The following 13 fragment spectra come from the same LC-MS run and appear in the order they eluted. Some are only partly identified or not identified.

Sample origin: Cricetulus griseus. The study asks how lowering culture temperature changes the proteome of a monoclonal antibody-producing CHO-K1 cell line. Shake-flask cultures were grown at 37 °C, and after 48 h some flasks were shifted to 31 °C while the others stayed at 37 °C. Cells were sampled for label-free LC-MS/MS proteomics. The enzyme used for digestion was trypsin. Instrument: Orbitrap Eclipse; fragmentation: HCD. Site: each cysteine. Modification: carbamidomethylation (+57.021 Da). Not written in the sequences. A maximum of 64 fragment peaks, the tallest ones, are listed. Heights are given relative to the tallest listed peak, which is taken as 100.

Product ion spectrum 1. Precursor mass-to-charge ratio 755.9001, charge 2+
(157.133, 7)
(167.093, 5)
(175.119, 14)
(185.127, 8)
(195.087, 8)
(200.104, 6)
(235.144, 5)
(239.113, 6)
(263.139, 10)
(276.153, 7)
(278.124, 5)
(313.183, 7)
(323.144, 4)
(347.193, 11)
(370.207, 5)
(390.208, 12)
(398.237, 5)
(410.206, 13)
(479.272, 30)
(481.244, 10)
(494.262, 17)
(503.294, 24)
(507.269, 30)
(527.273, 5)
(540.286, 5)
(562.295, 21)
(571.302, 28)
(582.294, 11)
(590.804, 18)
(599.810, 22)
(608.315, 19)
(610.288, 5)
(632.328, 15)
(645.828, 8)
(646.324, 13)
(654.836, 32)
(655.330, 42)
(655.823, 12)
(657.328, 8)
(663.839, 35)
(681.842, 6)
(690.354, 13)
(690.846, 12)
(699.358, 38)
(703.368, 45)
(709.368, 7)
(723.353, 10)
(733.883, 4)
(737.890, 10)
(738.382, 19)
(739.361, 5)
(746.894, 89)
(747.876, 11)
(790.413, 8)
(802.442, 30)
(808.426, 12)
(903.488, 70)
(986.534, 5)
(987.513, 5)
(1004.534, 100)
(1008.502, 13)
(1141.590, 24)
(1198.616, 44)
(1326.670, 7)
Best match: LAQGHTTVAELSQR (prob. 0.99)
Share of listed intensity explained: 83%
Peak annotations: 175.119 (y1), 390.208 (y3), 503.294 (y4), 632.328 (y5), 703.368 (y6), 802.442 (y7), 903.488 (y8), 1004.534 (y9), 1141.590 (y10), 571.302 (y10++), 1198.616 (y11), 599.810 (y11++), 1326.670 (y12), 663.839 (y12++), 699.358 (y13++), 185.127 (b2), 313.183 (b3), 370.207 (b4), 507.269 (b5), 608.315 (b6), 709.368 (b7), 808.426 (b8), 1008.502 (b10), 986.534 (y9-H2O), 987.513 (y9-NH3), 494.262 (y9-NH3++), 562.295 (y10-H2O++), 590.804 (y11-H2O++), 654.836 (y12-H2O++), 655.330 (y12-NH3++), 690.354 (y13-H2O++), 690.846 (y13-NH3++), 790.413 (b8-H2O), 157.133 (a2), 479.272 (a5), 746.894 (prec-H2O++), 167.093 (internal GH-CO), 195.087 (internal GH), 200.104 (internal AQ), 239.113 (internal HT), 323.144 (internal QGH)

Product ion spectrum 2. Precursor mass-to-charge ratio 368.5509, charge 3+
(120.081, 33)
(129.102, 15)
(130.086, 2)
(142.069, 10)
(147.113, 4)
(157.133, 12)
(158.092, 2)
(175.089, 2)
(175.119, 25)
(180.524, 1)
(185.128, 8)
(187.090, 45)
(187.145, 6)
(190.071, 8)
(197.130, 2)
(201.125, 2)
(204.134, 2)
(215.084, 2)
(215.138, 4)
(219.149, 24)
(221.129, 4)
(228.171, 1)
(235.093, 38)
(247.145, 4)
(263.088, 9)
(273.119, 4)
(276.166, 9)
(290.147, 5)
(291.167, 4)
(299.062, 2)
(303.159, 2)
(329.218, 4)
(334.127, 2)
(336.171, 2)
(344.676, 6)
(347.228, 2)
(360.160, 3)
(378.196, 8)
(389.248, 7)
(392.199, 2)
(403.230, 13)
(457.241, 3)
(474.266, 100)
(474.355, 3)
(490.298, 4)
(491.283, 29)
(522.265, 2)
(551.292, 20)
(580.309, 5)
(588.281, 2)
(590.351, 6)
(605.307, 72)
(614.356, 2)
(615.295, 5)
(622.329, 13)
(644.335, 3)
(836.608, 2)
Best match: KVTLGDTLTR (prob. 0.90)
Share of listed intensity explained: 9%
Peak annotations: 175.119 (y1), 276.166 (y2), 389.248 (y3), 490.298 (y4), 228.171 (b2), 329.218 (b3), 614.356 (b6), 158.092 (y1-NH3), 644.335 (y6-H2O)
Probable co-eluting peptide: FVLSSGK, charge 2, m/z 369.21; its peaks: 147.113 (y1), 204.134 (y2), 247.145 (b2), 291.167 (y3), 378.196 (y4), 491.283 (y5), 590.351 (y6)

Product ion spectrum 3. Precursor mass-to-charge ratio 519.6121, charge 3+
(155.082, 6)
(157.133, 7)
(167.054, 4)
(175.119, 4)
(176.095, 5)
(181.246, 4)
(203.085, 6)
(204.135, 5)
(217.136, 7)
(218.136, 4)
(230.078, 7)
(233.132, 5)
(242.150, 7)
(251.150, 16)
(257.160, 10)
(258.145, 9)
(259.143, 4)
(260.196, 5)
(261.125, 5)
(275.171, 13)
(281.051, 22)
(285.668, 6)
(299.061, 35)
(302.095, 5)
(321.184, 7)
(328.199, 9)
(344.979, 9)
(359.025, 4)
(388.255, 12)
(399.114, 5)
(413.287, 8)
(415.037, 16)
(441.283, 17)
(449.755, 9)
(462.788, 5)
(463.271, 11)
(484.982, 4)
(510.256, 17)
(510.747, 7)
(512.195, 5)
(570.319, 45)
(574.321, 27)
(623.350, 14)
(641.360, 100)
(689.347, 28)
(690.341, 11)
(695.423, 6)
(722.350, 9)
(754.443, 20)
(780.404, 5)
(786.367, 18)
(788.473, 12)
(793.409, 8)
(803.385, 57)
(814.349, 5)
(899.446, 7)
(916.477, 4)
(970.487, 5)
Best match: KGAAIEALNDGELQK (prob. 0.99)
Share of listed intensity explained: 59%
Peak annotations: 275.171 (y2), 388.255 (y3), 574.321 (y5), 689.347 (y6), 803.385 (y7), 916.477 (y8), 257.160 (b3), 328.199 (b4), 441.283 (b5), 570.319 (b6), 285.668 (b6++), 641.360 (b7), 321.184 (b7++), 754.443 (b8), 258.145 (y2-NH3), 786.367 (y7-NH3), 899.446 (y8-NH3), 970.487 (y9-NH3), 623.350 (b7-H2O), 413.287 (a5), 230.078 (internal ND), 242.150 (internal LQ)

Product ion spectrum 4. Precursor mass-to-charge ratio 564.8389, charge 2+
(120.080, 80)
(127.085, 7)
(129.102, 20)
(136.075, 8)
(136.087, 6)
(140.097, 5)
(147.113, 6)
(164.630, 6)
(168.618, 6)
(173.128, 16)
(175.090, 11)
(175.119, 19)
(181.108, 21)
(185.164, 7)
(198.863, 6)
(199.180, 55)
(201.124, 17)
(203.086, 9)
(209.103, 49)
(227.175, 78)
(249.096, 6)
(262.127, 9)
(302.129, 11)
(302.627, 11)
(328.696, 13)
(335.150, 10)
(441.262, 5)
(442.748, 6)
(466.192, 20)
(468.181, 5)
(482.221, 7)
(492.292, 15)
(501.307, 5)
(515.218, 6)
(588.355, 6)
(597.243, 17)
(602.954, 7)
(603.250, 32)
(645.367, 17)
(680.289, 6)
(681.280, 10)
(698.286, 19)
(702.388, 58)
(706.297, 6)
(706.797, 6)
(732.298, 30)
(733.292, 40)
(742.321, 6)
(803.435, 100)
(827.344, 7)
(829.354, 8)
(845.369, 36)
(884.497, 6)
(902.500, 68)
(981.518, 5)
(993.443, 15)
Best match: ILVTGGSGLVGR (prob. 0.99)
Share of listed intensity explained: 38%; Protein match: GDP-L-fucose synthase (GFUS, Q8K3X2); Protein positions: 10-21
Peak annotations: 175.119 (y1), 645.367 (y7), 702.388 (y8), 803.435 (y9), 902.500 (y10), 227.175 (b2), 884.497 (y10-H2O), 442.748 (y10-H2O++), 199.180 (a2)

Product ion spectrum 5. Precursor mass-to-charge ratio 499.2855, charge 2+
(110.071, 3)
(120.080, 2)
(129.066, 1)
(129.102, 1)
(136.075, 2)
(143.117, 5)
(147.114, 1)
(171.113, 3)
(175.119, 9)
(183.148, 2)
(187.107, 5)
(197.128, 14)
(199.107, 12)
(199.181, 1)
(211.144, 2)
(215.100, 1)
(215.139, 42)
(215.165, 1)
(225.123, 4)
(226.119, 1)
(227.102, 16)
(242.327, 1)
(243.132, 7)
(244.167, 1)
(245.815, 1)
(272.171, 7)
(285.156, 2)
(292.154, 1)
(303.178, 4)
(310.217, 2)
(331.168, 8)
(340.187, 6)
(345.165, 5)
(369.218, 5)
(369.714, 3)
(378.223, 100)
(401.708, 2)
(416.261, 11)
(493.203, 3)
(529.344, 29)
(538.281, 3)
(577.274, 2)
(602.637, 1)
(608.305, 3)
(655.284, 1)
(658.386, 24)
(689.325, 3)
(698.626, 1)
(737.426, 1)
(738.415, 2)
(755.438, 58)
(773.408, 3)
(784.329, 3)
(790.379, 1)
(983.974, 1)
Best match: ELPELLQR (prob. 0.99)
Share of listed intensity explained: 78%
Peak annotations: 175.119 (y1), 303.178 (y2), 416.261 (y3), 529.344 (y4), 658.386 (y5), 755.438 (y6), 378.223 (y6++), 243.132 (b2), 340.187 (b3), 737.426 (y6-H2O), 738.415 (y6-NH3), 369.218 (y6-H2O++), 369.714 (y6-NH3++), 225.123 (b2-H2O), 215.139 (a2), 183.148 (internal LP-CO), 199.107 (internal PE-CO), 211.144 (internal LP), 227.102 (internal PE)

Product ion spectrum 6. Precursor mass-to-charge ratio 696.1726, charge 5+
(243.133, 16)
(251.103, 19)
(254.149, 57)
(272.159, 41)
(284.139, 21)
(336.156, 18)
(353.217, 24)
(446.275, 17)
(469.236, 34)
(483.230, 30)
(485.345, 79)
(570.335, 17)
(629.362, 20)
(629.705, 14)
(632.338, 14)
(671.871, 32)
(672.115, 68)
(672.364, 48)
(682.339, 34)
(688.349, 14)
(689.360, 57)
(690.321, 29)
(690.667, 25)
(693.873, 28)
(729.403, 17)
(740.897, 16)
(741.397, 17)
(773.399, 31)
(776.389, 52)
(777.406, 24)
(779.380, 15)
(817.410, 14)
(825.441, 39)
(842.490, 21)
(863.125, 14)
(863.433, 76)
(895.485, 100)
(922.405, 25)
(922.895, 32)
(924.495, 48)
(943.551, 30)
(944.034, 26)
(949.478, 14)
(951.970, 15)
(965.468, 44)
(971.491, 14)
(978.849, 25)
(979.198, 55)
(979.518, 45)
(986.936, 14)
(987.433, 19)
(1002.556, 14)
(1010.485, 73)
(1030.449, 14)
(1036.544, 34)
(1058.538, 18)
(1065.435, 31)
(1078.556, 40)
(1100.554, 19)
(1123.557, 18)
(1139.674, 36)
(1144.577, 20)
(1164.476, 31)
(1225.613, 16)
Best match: GITVTAYSPLGSPNRPWAKPEDPSLLEDPKIK (prob. 0.90)
Share of listed intensity explained: 29%; Protein match: Aldose reductase-related protein 2 (AKR1B8, O08782); Protein positions: 204-235
Peak annotations: 485.345 (y4), 729.403 (y6), 842.490 (y7), 1139.674 (y10), 570.335 (y10++), 740.897 (y13++), 825.441 (y22+++), 863.125 (y23+++), 895.485 (y24+++), 924.495 (y25+++), 978.849 (y26+++), 272.159 (b3), 254.149 (b3-H2O), 353.217 (b4-H2O), 336.156 (internal TAY), 741.397 (y13++ isotope)

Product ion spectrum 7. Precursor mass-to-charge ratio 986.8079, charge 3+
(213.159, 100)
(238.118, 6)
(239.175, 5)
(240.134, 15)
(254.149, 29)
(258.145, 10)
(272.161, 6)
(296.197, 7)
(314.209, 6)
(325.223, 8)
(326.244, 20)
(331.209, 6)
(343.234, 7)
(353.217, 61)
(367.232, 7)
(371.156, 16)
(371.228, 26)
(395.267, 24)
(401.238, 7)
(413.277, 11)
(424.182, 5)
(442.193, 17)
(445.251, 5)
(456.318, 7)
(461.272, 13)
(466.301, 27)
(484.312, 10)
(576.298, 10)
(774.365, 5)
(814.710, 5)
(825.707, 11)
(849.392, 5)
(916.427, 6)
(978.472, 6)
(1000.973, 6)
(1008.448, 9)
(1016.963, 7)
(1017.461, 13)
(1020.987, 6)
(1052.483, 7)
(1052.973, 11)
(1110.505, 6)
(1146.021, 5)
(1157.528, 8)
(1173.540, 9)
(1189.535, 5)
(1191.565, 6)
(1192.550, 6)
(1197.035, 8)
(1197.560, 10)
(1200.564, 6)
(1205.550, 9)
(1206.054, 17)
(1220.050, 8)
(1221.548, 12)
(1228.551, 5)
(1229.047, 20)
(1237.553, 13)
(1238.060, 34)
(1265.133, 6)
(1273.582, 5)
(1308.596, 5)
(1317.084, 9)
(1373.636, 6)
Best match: VIISAPSADAPMFVM[+15.9949]GMNQDKYDNSLK (prob. 0.35); or VIISAPSADAPMFVMGM[+15.9949]NQDKYDNSLK (prob. 0.35); or VIISAPSADAPM[+15.9949]FVMGMNQDKYDNSLK (prob. 0.20)
Positional isomers that this scan does not fully resolve.
Peak annotations, taking the likeliest candidate: 461.272 (y4), 576.298 (y5), 1017.461 (y17++), 1052.973 (y18++), 1110.505 (y19++), 1146.021 (y20++), 1189.535 (y21++), 1238.060 (y22++), 1273.582 (y23++), 1317.084 (y24++), 1373.636 (y25++), 213.159 (b2), 326.244 (b3), 413.277 (b4), 484.312 (b5), 1008.448 (y17-H2O++), 1020.987 (y18-CH4SO++), 1157.528 (y21-CH4SO++), 1206.054 (y22-CH4SO++), 1229.047 (y22-H2O++), 1308.596 (y24-NH3++), 395.267 (b4-H2O), 466.301 (b5-H2O), 456.318 (a5), 254.149 (internal ISA-H2O), 272.161 (internal ISA), 296.197 (internal IIS-H2O), 314.209 (internal IIS), 371.156 (internal PSAD), 442.193 (internal PSADA)

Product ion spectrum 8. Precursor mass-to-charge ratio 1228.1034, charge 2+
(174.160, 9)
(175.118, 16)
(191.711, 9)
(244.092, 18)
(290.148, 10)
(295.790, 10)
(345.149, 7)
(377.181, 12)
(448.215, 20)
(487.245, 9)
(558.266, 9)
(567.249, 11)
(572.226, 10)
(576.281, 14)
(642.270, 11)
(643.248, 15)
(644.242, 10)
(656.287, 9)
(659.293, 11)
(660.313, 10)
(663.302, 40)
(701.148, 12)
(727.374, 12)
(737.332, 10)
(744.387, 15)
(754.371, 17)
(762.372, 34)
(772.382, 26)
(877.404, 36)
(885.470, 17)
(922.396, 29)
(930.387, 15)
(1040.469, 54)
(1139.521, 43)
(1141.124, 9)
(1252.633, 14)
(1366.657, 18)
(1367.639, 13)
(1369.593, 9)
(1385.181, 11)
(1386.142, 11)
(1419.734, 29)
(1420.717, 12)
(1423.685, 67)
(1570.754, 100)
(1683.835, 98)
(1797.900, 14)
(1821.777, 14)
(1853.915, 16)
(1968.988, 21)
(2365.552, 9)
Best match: VASTENGIIFGNIVYDVSGAASDR (prob. 0.99)
Share of listed intensity explained: 68%
Peak annotations: 175.118 (y1), 290.148 (y2), 377.181 (y3), 448.215 (y4), 576.281 (y6), 663.302 (y7), 762.372 (y8), 877.404 (y9), 1040.469 (y10), 1139.521 (y11), 1252.633 (y12), 1366.657 (y13), 1423.685 (y14), 1570.754 (y15), 1683.835 (y16), 1853.915 (y18), 659.293 (b7), 772.382 (b8), 885.470 (b9), 558.266 (y6-H2O), 642.270 (b7-NH3), 754.371 (b8-H2O), 744.387 (a8), 244.092 (internal EN)

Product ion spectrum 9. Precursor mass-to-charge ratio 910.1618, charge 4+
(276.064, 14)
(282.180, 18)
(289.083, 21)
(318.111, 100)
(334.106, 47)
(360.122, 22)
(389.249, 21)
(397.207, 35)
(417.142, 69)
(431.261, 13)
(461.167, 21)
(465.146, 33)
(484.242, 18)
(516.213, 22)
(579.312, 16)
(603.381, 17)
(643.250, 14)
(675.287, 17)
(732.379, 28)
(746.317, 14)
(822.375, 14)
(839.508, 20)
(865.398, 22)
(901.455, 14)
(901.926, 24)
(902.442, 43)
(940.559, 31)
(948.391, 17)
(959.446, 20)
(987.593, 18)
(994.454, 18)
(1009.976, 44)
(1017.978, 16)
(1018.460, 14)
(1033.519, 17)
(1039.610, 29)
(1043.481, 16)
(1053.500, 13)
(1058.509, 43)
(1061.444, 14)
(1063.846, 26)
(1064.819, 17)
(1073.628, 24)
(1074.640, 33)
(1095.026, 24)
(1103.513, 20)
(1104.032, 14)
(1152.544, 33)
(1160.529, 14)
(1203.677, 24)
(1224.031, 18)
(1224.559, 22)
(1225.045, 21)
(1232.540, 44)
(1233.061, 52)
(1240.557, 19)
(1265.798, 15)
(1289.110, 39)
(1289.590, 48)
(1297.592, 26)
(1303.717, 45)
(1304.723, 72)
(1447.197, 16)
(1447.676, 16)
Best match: M[+15.9949]GEMPLADSILCDGLTDAFHNYHMGITAENVAK (prob. 0.70); or MGEM[+15.9949]PLADSILCDGLTDAFHNYHMGITAENVAK (prob. 0.30)
Positional isomers that this scan does not fully resolve.
Peak annotations, taking the likeliest candidate: 431.261 (y4), 732.379 (y7), 1033.519 (y10), 1447.676 (y13), 901.926 (y16++), 959.446 (y17++), 1009.976 (y18++), 1095.026 (y20++), 1152.544 (y21++), 1232.540 (y22++), 1289.110 (y23++), 1058.509 (y29+++), 334.106 (b3), 465.146 (b4), 675.287 (b6), 746.317 (b7), 948.391 (b9), 1061.444 (b10), 1224.031 (y22-NH3++), 282.180 (internal PLA), 318.111 (internal GEM), 397.207 (internal PLAD), 484.242 (internal PLADS)

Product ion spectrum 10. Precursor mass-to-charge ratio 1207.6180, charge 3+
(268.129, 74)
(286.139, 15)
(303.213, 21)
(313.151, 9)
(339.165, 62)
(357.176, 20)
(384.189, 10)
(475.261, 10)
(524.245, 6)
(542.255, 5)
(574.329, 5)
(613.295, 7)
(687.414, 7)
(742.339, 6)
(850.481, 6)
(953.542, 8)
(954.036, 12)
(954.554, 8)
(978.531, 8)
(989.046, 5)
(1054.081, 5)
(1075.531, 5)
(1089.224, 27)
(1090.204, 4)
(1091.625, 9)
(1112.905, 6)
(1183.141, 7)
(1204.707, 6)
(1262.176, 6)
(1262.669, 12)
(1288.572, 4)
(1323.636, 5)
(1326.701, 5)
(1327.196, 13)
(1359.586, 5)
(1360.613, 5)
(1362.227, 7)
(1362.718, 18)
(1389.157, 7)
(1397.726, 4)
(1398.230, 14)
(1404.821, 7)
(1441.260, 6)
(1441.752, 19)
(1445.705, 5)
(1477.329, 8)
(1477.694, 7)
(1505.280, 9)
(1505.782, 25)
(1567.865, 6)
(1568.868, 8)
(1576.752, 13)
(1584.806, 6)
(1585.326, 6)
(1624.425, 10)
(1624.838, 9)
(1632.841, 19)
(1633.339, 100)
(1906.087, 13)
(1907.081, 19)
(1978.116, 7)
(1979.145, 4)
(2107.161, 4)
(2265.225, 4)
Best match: [+42.0106]-AATAPSAGASAAESATSAEAPLQYSLLLQYLVGDKR (prob. 0.99)
Share of listed intensity explained: 64%; Protein match: Mitochondrial import inner membrane translocase subunit TIM22 (Timm22, G3HTH2); Protein positions: 2-37
Peak annotations: 303.213 (y2), 475.261 (y4), 574.329 (y5), 687.414 (y6), 850.481 (y7), 978.531 (y8), 1091.625 (y9), 1204.707 (y10), 1404.821 (y12), 1567.865 (y13), 1906.087 (y16), 953.542 (y16++), 989.046 (y17++), 1183.141 (y21++), 1262.176 (y23++), 1326.701 (y24++), 1362.227 (y25++), 1397.726 (y26++), 1441.260 (y27++), 1505.280 (y29++), 1632.841 (y32++), 286.139 (b3), 357.176 (b4), 268.129 (b3-H2O), 339.165 (b4-H2O), 313.151 (internal PSAG), 384.189 (internal PSAGA), 954.036 (y16++ isotope), 1262.669 (y23++ isotope), 1327.196 (y24++ isotope), 1362.718 (y25++ isotope), 1398.230 (y26++ isotope), 1441.752 (y27++ isotope), 1505.782 (y29++ isotope), 1568.868 (y13 isotope), 1907.081 (y16 isotope)

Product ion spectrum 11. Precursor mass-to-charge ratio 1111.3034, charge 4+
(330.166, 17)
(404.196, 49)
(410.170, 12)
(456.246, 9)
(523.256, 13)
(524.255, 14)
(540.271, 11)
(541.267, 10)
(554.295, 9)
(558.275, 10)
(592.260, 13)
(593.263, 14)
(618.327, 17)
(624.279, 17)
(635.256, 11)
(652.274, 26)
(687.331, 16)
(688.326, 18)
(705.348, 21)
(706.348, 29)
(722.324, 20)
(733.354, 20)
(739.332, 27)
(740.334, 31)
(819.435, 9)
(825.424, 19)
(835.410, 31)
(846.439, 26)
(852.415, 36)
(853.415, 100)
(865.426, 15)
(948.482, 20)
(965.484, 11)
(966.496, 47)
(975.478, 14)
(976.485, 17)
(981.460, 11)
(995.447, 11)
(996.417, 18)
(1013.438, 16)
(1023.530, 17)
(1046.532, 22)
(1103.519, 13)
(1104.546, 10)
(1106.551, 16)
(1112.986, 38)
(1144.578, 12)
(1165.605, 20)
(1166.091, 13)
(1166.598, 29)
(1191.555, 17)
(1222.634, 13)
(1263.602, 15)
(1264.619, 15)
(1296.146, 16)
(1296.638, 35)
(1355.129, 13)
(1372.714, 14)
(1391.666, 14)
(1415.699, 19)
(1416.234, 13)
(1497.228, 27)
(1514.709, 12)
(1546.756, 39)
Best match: TYSNWPTYPQLYVSGELIGGLDIIKELEASEELDTICPK (prob. 0.90)
Share of listed intensity explained: 17%
Peak annotations: 404.196 (y3), 618.327 (y5), 733.354 (y6), 846.439 (y7), 975.478 (y8), 1191.555 (y10), 652.274 (b5), 1013.438 (b8), 996.417 (b8-NH3), 624.279 (a5)

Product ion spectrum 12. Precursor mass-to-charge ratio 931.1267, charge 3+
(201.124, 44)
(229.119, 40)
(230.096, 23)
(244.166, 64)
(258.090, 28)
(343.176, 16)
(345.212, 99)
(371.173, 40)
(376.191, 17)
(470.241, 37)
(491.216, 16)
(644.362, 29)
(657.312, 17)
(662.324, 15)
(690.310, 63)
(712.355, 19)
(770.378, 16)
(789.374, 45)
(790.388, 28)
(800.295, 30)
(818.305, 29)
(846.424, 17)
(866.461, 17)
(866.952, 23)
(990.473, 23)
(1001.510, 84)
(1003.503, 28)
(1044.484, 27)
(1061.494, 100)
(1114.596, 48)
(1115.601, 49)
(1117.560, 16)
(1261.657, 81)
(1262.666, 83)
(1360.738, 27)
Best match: DLFDQAVSNAPCIVFIDEIDAITPK (prob. 0.99)
Share of listed intensity explained: 76%; Protein match: Nuclear valosin-containing protein-like (Nvl, A0A8C2LNT3); Protein positions: 347-371
Peak annotations: 244.166 (y2), 345.212 (y3), 644.362 (y6), 1001.510 (y9), 1114.596 (y10), 1261.657 (y11), 1360.738 (y12), 229.119 (b2), 376.191 (b3), 491.216 (b4), 690.310 (b6), 789.374 (b7), 1061.494 (b10), 201.124 (a2), 230.096 (internal PC-CO), 258.090 (internal PC), 371.173 (internal PCI), 470.241 (internal PCIV), 1115.601 (y10 isotope), 1262.666 (y11 isotope)

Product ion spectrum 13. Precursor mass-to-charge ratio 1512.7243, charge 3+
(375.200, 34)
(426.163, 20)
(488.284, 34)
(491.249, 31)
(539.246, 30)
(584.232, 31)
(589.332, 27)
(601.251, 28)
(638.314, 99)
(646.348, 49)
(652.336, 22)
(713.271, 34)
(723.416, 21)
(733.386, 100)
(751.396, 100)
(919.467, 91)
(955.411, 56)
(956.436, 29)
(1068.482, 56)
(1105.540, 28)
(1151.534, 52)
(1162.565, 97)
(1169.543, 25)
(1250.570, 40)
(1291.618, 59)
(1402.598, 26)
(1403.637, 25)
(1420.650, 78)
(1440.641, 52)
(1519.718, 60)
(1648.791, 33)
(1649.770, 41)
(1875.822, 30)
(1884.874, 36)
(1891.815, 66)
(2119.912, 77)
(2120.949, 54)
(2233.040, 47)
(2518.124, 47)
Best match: VLFDYIPQNEDELELTVGDIIDINEEVEEGWWSGTLNNK (prob. 0.90)
Share of listed intensity explained: 64%; Protein match: SH3 domain-containing kinase-binding protein 1 (Cd2ap, A0A8C2QK57); Protein positions: 115-153
Peak annotations: 375.200 (y3), 488.284 (y4), 589.332 (y5), 646.348 (y6), 733.386 (y7), 919.467 (y8), 1105.540 (y9), 1162.565 (y10), 1291.618 (y11), 1420.650 (y12), 1519.718 (y13), 1648.791 (y14), 1891.815 (y16), 2233.040 (y19), 638.314 (b5), 751.396 (b6), 1403.637 (y12-NH3), 1250.570 (y22-H2O++), 1884.874 (y33-NH3++), 426.163 (internal FDY), 584.232 (internal PQNED), 713.271 (internal PQNEDE)